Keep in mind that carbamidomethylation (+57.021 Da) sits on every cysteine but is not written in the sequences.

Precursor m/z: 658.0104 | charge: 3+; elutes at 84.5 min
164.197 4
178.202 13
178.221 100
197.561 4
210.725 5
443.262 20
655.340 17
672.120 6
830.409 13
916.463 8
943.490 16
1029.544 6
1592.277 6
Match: DK(gg)FPEVIINFPDPAQK [probable, 90%]
Calculated mass: 1971.0102 Da | Precursor mass error: -0.4 ppm | Matched intensity: 37% | Cleavages seen: 5 of 15 | Order not fixed by the main ion series: D1-V6, N9-F10, P11-D12, P13-K16
Fragment matches: y4 = 443.26, y6 = 655.34, b6 = 830.41, y8 = 916.46, b7 = 943.49, y9 = 1029.54

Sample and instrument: Sample: Homo sapiens. Sample details: strain: HEK293T; material: cells; genotype: mysterin wild type overexpression; extract: K-ε-GG ubiquitin remnant peptide enrichment. The proteins had been digested by trypsin. The instrument in this experiment was Orbitrap Fusion Lumos; ions were fragmented by HCD.